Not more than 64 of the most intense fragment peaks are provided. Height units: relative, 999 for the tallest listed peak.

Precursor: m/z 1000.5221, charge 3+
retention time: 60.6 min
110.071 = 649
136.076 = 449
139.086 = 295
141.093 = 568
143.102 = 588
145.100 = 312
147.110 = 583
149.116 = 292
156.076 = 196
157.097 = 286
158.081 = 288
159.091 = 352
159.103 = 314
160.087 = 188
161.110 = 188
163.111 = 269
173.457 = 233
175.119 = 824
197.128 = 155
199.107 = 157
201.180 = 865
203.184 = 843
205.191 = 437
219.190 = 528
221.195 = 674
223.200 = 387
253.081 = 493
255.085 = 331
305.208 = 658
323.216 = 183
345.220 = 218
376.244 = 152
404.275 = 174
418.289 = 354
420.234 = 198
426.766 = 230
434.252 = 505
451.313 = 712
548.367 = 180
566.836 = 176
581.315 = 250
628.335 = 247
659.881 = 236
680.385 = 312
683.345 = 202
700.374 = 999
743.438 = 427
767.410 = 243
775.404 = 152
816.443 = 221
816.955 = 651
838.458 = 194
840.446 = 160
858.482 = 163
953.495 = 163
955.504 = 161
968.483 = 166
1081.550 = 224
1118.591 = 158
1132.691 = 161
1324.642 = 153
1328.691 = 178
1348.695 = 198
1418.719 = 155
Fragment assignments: y1 (175.119) | y6 (700.374) | y7 (1132.691) | y7^2 (566.836) | y9^2 (659.881) | y12^2 (838.458) | b1 (434.252) | b2 (581.315) | b3 (680.385) | b4 (767.410) | b5 (953.495) | b6 (1081.550) | b8 (1324.642) | y6-17 (683.345) | Imm-W (159.091) | intact tag (305.208)
Interpretation: [+304.2054]-EFVSWQQDLEDSVK[+304.2054]PTQQAR (prob. 0.99)
PTMs: an iTRAQ 8-plex tag on the N-terminus and an iTRAQ 8-plex tag on K14
Monoisotopic mass: 2998.5610 Da
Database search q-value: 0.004
Protein: 5'-AMP-activated protein kinase subunit beta-1 (PRKAB2, F1SDB6)
Species: Sus scrofa
Order not fixed by the main ion series: Q7-D8, L9-D11, S12-V13, P15-A19

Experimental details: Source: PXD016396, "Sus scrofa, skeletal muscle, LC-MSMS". Organism of origin: Sus scrofa domesticus. Recorded for this sample: run type: fraction series; strain: Duroc x Landrace x Large White crossbred; material: longissimus dorsi skeletal muscle; multiplexed diets: control (1.31% lysine), lysine deficiency (0.83% lysine), lysine rescue, pooled reference; fraction: 14. enzyme=trypsin. Fragmentation by HCD; spectra measured on Orbitrap Fusion.